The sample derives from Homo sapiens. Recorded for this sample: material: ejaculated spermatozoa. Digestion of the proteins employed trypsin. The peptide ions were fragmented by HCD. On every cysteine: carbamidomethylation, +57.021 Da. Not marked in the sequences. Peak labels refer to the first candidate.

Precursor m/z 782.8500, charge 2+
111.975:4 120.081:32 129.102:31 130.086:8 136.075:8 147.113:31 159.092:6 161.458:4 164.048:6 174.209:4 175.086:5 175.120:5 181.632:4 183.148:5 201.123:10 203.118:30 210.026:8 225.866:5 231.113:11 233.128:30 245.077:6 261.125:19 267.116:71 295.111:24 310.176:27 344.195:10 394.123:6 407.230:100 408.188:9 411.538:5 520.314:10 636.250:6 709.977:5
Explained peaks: y1 +K at 147.113, y2 +Y at 310.176, y3 +P at 407.230, y4 +I at 520.314, b2 +M(+15.99)F at 295.111, y1-H2O at 129.102, y1-NH3 at 130.086, b2-CH4SO at 231.113, b3-CH4SO at 344.195, a2 at 267.116, internal PY-CO at 233.128, internal DE at 245.077, internal PY at 261.125, internal YDD at 394.123, F immonium at 120.081, Y immonium at 136.075
Proposed peptide: M(+15.99)FLDEYDDIPYK
Reliability: 0.99
PTMs: oxidation on M1
Formula: C72H101N13O24S
Calculated mass: 1563.6803 Da
From protein: Dynein axonemal heavy chain 1 (DNAH1, Q9P2D7)
Location: 3859-3870
Precursor neutral mass: 1563.685 Da
Stretches of unproven order: M1-F2, L3-D8